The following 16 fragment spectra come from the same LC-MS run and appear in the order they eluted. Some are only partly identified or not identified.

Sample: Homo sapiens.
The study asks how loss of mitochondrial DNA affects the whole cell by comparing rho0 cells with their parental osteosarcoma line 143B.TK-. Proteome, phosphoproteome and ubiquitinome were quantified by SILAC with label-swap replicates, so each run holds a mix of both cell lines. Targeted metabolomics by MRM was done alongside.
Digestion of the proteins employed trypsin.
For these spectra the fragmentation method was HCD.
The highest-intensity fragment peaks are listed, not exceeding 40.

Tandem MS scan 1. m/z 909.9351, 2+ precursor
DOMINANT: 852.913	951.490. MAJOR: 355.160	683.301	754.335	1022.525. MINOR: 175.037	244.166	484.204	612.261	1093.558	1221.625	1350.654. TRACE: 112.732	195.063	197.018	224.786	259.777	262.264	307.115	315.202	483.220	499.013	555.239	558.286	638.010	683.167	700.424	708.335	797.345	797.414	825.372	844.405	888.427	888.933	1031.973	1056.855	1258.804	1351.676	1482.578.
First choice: (+43.01)-APEQEQAAPGPAAGGEAPK [firm, 99%]
Mods: carbamylation on the N-terminus
Error: +0.7 ppm
Order taken from the database: P2-Q4, P9-G10, P11-A13, G14-E16, P18-K19
Fragment ions: 951.490 = y11, 852.913 = y18++, 1022.525 = y12, 683.301 = int PEQEQA, 355.160 = int PEQ, 484.204 = int PEQE, 612.261 = int PEQEQ, 244.166 = y2, 1093.558 = y13, 1350.654 = y15, 1221.625 = y14, 558.286 = y6, 797.345 = b7, 844.405 = y18-NH3++, 483.220 = int PAAGGE, 315.202 = y3, 797.414 = y9

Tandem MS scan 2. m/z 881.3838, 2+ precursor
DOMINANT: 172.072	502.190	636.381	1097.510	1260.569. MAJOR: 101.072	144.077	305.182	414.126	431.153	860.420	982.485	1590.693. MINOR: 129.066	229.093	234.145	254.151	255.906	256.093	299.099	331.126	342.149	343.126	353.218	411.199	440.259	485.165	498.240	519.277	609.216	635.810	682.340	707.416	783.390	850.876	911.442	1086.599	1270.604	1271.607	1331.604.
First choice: (+43.01)-QGSDAYDAQTYDVASK [firm, 99%]
Mods: carbamylation on the N-terminus
Error: +2.3 ppm
Order taken from the database: S3-D4, D12-V13, S15-K16
Fragment ions: 172.072 = b1, 1260.569 = y11, 1097.510 = y10, 502.190 = b5, 305.182 = y3, 144.077 = a1, 982.485 = y9, 431.153 = b4, 101.072 = imm Q, 1590.693 = y15, 414.126 = b4-NH3, 682.340 = y6, 229.093 = b2, 911.442 = y8, 234.145 = y2, 485.165 = b5-NH3, 1331.604 = y12, 519.277 = y5, 783.390 = y7, 331.126 = int GSDA, 299.099 = b3-NH3

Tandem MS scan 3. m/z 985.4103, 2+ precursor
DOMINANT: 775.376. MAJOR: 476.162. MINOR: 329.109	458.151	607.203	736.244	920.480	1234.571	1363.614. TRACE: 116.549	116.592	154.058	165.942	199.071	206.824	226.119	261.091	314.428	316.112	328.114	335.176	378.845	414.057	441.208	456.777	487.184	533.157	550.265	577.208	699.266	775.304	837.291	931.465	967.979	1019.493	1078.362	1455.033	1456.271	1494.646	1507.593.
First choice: (+43.01)-SESEMETDSGVPQNTGMK [good, 90%]
Mods: carbamylation on the N-terminus
Error: +1.0 ppm
Order taken from the database: S1-E4, D8-S9, G10-V11, P12-Q13, N14-T15, G16-K18
Fragment ions: 775.376 = y7, 476.162 = b4, 1234.571 = y12, 458.151 = b4-H2O, 607.203 = b5, 736.244 = b6, 329.109 = b3-H2O, 1363.614 = y13, 931.465 = y9, 837.291 = b7, 441.208 = int PQNT, 1078.362 = b10-H2O, 1494.646 = y14, 550.265 = y5, 261.091 = int EM, 335.176 = y3, 226.119 = int PQ

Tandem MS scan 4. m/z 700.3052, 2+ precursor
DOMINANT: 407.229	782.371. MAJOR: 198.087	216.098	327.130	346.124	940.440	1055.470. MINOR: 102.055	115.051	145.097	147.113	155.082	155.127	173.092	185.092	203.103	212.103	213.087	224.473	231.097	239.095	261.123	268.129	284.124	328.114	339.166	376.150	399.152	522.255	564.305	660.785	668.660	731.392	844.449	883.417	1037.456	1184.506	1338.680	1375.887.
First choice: (+43.01)-ATEDGTPYDPYK [firm, 99%]
Mods: carbamylation on the N-terminus
Error: +1.4 ppm
Order taken from the database: P7-Y8, P10-Y11
Fragment ions: 782.371 = y6, 407.229 = y3, 1055.470 = y9, 198.087 = b2-H2O, 940.440 = y8, 216.098 = b2, 346.124 = int TED, 327.130 = b3-H2O, 115.051 = b1, 231.097 = int TE, 1184.506 = y10, 203.103 = int TE-CO, 376.150 = int PYD, 102.055 = imm E, 883.417 = y7, 147.113 = y1, 213.087 = int DP, 185.092 = int DP-CO, 1037.456 = y9-H2O, 328.114 = int TED-H2O, 261.123 = int PY, 522.255 = y4

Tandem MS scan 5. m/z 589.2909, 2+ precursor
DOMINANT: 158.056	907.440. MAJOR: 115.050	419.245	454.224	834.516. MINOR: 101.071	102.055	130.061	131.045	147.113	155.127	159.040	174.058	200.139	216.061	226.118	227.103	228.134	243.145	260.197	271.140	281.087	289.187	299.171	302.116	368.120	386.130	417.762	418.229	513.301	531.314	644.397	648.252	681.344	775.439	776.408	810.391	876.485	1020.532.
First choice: (+42.01)-DGSTMLIEAAK [firm, 99%]
Mods: acetylation on the N-terminus
Error: -2.0 ppm
Order taken from the database: G2-S3
Fragment ions: 876.485 = y8, 147.113 = y1, 775.439 = y7, 102.055 = imm E, 644.397 = y6, 531.314 = y5, 200.139 = y2-H2O, 1020.532 = y10, 418.229 = y4, 289.187 = y3, 513.301 = y5-H2O

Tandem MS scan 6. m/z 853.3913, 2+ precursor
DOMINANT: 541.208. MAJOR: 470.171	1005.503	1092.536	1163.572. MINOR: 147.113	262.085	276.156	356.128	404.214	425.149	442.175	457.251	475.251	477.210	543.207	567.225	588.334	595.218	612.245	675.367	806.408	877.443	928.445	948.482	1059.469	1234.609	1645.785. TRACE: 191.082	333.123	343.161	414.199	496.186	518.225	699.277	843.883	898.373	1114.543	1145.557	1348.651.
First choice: Q(+0.98)PMNAASGAAMSLAGAEK [good, 85%]
Mods: deamidation on Q1
Error: -7.7 ppm
Order taken from the database: Q1-M3, G15-A16
Fragment ions: 1163.572 = y13, 1092.536 = y12, 1005.503 = y11, 404.214 = y4, 877.443 = y9, 475.251 = y5, 675.367 = y7, 806.408 = y8, 948.482 = y10, 147.113 = y1, 276.156 = y2, 588.334 = y6, 1234.609 = y14, 1145.557 = y13-H2O, 1348.651 = y15

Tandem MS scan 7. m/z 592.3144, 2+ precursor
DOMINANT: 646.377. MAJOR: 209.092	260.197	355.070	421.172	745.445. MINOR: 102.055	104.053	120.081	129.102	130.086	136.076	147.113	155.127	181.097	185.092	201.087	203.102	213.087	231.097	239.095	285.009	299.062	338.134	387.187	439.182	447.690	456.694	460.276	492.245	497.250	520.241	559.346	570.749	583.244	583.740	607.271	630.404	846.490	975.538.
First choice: (-17.03)-QPETVSVAELK [firm, 99%]
Mods: cyclisation to pyroglutamate on the N-terminus
Error: +0.9 ppm
Order taken from the database: Q1-P2, A8-E9
Fragment ions: 646.377 = y6, 421.172 = b4-H2O, 209.092 = b2, 745.445 = y7, 260.197 = y2, 460.276 = y4, 213.087 = int ET-H2O, 520.241 = b5-H2O, 439.182 = b4, 102.055 = imm E, 147.113 = y1, 129.102 = y1-H2O, 338.134 = b3, 181.097 = a2, 559.346 = y5, 231.097 = int ET, 846.490 = y8, 975.538 = y9, 387.187 = int SVAE, 203.102 = int ET-CO, 130.086 = y1-NH3, 607.271 = b6-H2O, 201.087 = int AE

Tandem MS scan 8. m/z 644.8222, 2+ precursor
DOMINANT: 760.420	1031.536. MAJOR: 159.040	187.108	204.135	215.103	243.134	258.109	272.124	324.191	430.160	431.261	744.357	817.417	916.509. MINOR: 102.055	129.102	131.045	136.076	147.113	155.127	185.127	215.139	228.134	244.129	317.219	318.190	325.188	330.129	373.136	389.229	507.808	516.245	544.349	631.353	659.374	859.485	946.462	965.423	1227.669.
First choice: (+43.01)-DVDGVTDINLGK [firm, 99%]
Mods: carbamylation on the N-terminus
Error: -0.6 ppm
Order taken from the database: none
Fragment ions: 760.420 = y7, 1031.536 = y10, 916.509 = y9, 430.160 = b4, 215.103 = int VD, 187.108 = y2-NH3, 258.109 = b2, 272.124 = int VDG, 159.040 = b1, 431.261 = y4, 204.135 = y2, 373.136 = b3, 659.374 = y6, 544.349 = y5, 859.485 = y8, 147.113 = y1, 129.102 = y1-H2O, 317.219 = y3, 131.045 = a1, 228.134 = int IN

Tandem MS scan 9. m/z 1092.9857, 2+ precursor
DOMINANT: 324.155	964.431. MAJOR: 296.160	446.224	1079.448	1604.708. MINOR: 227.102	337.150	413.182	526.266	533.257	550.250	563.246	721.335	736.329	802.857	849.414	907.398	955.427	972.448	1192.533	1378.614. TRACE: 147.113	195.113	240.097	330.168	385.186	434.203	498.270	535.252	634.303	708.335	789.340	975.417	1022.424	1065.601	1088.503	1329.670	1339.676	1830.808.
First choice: Q(+0.98)QPPEPEWIGDGESTSPSDK [fair, 80%]; alternatively QQ(+0.98)PPEPEWIGDGESTSPSDK [speculative, 10%]; alternatively QQPPEPEWIGDGESTSPSDK at M+1 [speculative, 5%]
Fragment ions, assuming the first: 964.431 = y18++, 324.155 = int PPE, 1604.708 = y15, 1079.448 = y11, 446.224 = y4, 802.857 = y15++, 1192.533 = y12, 550.250 = int PPEPE, 337.150 = b3-H2O, 563.246 = b5-H2O, 413.182 = int PEW, 907.398 = y9, 1378.614 = y13, 533.257 = y5, 721.335 = y7, 955.427 = y18-H2O++, 227.102 = int PE, 526.266 = int PEWI, 736.329 = int PPEPEW, 195.113 = int PP, 975.417 = b8-H2O, 1830.808 = y17, 1088.503 = b9-H2O, 240.097 = b2-H2O, 789.340 = b7-H2O, 634.303 = y6, 1022.424 = y10, 434.203 = b4-H2O, 147.113 = y1

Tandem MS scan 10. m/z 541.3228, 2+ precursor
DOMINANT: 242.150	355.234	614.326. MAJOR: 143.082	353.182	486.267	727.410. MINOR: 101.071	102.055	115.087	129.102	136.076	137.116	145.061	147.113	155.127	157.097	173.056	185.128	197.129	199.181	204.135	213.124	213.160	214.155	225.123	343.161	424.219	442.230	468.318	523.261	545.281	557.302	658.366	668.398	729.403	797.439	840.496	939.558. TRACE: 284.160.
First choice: (+43.01)-VVLLGAPNAGK [firm, 99%]
Mods: carbamylation on the N-terminus
Error: +1.8 ppm
Order taken from the database: P7-A9
Fragment ions: 242.150 = b2, 614.326 = y7, 355.234 = b3, 143.082 = b1, 727.410 = y8, 486.267 = y5, 115.087 = a1, 840.496 = y9, 129.102 = y1-H2O, 557.302 = y6, 204.135 = y2, 939.558 = y10, 147.113 = y1, 213.160 = int VL, 468.318 = b4, 214.155 = a2

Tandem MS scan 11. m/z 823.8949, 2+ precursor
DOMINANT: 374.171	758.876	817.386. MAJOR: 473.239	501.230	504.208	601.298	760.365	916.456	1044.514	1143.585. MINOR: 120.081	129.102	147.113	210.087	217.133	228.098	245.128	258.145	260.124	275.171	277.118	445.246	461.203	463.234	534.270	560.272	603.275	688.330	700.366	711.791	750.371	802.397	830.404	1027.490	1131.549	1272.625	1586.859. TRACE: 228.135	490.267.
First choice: (+43.01)-SPFEVQVGPEAGMQK [firm, 99%]
Mods: carbamylation on the N-terminus
Error: -1.1 ppm
Order taken from the database: P9-E10, G12-M13
Fragment ions: 817.386 = y8, 374.171 = int PFE, 758.876 = y14++, 916.456 = y9, 1044.514 = y10, 601.298 = int PFEVQ, 504.208 = b4, 760.365 = y7, 473.239 = int PFEV, 1143.585 = y11, 1027.490 = y10-NH3, 245.128 = int PF, 700.366 = int PFEVQV, 1272.625 = y12, 217.133 = int PF-CO, 463.234 = y4, 534.270 = y5, 603.275 = b5, 120.081 = imm F, 147.113 = y1, 228.098 = b2, 210.087 = b2-H2O, 275.171 = y2, 830.404 = b7, 277.118 = int FE, 258.145 = y2-NH3, 129.102 = y1-H2O, 228.135 = int VQ

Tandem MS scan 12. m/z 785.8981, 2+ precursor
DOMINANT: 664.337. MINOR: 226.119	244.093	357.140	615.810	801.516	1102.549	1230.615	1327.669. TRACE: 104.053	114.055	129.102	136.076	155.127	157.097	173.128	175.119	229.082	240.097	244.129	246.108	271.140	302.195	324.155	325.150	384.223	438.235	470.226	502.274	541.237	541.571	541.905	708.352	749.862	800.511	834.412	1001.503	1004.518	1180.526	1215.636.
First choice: (+43.01)-SIPPEGLAQSELMR [good, 90%]
Mods: carbamylation on the N-terminus
Error: -0.3 ppm
Order taken from the database: S1-I2, G6-L7, A8-M13
Fragment ions: 664.337 = y12++, 226.119 = b2-H2O, 1230.615 = y11, 615.810 = y11++, 1327.669 = y12, 244.129 = b2, 1004.518 = y9, 324.155 = int PPE, 834.412 = y7, 175.119 = y1, 104.053 = imm M, 438.235 = b4

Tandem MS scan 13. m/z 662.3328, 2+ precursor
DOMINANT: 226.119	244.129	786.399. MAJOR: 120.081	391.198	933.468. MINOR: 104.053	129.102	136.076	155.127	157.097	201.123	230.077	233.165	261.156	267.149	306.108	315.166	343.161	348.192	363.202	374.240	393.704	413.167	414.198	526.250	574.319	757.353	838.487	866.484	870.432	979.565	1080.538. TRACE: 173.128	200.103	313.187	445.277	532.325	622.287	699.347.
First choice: (+43.01)-SLFFPDEAINK [firm, 99%]
Mods: carbamylation on the N-terminus
Error: +0.3 ppm
Order taken from the database: S1-L2, P5-D6, N10-K11
Fragment ions: 786.399 = y7, 226.119 = b2-H2O, 244.129 = b2, 120.081 = imm F, 933.468 = y8, 391.198 = b3, 393.704 = y7++, 261.156 = y2, 1080.538 = y9, 363.202 = a3, 574.319 = y5, 129.102 = y1-H2O, 413.167 = int PDEA, 526.250 = int PDEAI, 374.240 = y3, 445.277 = y4

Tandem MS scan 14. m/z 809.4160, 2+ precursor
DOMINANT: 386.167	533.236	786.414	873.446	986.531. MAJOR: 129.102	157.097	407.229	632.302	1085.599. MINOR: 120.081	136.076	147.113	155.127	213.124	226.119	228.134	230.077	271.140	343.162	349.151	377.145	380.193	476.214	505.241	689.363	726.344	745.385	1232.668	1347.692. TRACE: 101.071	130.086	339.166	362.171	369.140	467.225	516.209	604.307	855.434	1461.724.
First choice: (+43.01)-INDFVLSPGPQPYK [firm, 99%]
Mods: carbamylation on the N-terminus
Error: -1.5 ppm
Order taken from the database: G9-Q11, P12-Y13
Fragment ions: 386.167 = b3, 786.414 = y7, 873.446 = y8, 533.236 = b4, 986.531 = y9, 157.097 = b1, 1085.599 = y10, 129.102 = a1, 632.302 = b5, 407.229 = y3, 377.145 = int NDF, 505.241 = a4, 120.081 = imm F, 271.140 = b2, 745.385 = b6, 230.077 = int ND, 689.363 = y6, 1232.668 = y11, 380.193 = int PGPQ, 147.113 = y1, 136.076 = imm Y, 1347.692 = y12, 226.119 = int PQ, 476.214 = int NDFV, 516.209 = b4-NH3, 369.140 = b3-NH3, 101.071 = imm Q, 604.307 = a5, 362.171 = int DFV, 855.434 = y8-H2O, 130.086 = y1-NH3, 339.166 = int SPGP

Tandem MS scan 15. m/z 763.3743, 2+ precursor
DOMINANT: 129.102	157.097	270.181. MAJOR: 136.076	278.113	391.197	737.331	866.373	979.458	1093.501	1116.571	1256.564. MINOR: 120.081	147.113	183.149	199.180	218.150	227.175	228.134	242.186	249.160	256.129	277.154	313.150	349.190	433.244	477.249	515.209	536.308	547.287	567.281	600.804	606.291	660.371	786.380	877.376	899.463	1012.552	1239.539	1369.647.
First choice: (+43.01)-LLYNLEMEQMAK [firm, 99%]
Mods: carbamylation on the N-terminus
Error: +1.6 ppm
Order taken from the database: none
Fragment ions: 157.097 = b1, 270.181 = b2, 129.102 = a1, 1093.501 = y9, 136.076 = imm Y, 866.373 = y7, 1256.564 = y10, 737.331 = y6, 979.458 = y8, 278.113 = int YN, 391.197 = int LYN, 147.113 = y1, 477.249 = y4, 606.291 = y5, 433.244 = b3, 218.150 = y2, 1369.647 = y11, 249.160 = int LY-CO, 242.186 = a2, 349.190 = y3, 228.134 = int NL, 1239.539 = y10-NH3, 547.287 = b4, 277.154 = int LY, 660.371 = b5

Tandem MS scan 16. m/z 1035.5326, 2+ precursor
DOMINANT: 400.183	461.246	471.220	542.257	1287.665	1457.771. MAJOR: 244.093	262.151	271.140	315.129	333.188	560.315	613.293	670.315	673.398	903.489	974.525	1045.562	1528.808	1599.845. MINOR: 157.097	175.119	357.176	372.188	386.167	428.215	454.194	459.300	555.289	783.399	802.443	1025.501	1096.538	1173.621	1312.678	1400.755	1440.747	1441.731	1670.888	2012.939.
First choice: (+43.01)-LNEAAAGLNQAATELVQASR [firm, 99%]
Mods: carbamylation on the N-terminus
Error: +0.2 ppm
Order taken from the database: none
Fragment ions: 471.220 = b4, 542.257 = b5, 1457.771 = y14, 400.183 = b3, 1287.665 = y12, 461.246 = y4, 670.315 = b7, 1528.808 = y15, 1045.562 = y10, 333.188 = y3, 974.525 = y9, 613.293 = b6, 262.151 = y2, 1599.845 = y16, 903.489 = y8, 673.398 = y6, 560.315 = y5, 271.140 = b2, 315.129 = int NEA, 244.093 = int NE, 1173.621 = y11, 1400.755 = y13, 175.119 = y1, 1096.538 = b11, 1025.501 = b10, 802.443 = y7, 1440.747 = y14-NH3, 783.399 = b8, 454.194 = b4-NH3, 1670.888 = y17, 386.167 = int NEAA, 372.188 = a3, 157.097 = b1